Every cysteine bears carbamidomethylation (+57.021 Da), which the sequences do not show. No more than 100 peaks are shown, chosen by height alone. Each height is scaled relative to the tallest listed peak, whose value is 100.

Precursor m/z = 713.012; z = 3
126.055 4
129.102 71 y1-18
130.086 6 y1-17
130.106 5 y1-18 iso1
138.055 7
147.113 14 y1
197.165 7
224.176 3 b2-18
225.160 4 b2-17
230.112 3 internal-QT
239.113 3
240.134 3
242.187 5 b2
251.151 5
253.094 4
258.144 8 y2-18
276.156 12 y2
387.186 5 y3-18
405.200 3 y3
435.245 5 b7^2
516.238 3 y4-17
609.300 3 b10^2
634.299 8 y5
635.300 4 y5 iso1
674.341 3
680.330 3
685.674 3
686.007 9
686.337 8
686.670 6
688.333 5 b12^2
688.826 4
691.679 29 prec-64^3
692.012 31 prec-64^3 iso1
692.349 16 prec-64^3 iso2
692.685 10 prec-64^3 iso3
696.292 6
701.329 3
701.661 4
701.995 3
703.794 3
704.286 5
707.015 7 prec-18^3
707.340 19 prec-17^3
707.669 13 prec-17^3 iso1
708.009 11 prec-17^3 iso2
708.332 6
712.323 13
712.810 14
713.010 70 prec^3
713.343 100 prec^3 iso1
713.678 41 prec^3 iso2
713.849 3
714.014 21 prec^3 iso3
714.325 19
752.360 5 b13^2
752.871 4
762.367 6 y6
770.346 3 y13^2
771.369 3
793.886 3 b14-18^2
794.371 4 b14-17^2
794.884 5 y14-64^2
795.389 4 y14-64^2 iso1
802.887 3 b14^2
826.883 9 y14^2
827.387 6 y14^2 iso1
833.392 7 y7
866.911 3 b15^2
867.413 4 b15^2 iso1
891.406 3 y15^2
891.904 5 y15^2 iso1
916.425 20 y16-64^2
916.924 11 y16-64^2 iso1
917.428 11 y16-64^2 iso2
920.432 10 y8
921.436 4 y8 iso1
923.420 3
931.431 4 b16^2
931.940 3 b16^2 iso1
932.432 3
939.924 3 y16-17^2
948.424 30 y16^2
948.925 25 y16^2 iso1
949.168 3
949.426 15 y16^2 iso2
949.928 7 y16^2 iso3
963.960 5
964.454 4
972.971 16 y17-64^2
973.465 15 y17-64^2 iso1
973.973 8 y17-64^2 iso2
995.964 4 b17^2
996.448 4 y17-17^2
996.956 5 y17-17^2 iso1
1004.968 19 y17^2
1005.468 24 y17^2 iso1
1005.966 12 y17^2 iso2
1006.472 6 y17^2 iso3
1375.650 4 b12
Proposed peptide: KLNELRDNSM(+15.99)SAQTQEEK (0.99)
PTMs: oxidation on M10 | Formula: C85H145N27O35S | Share of listed intensity explained: 83% | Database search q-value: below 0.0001

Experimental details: Material from Dicentrarchus labrax was analysed. Sample conditions: material: blood serum. Cleavage enzyme: trypsin. Spectra were acquired on Orbitrap Exploris 480.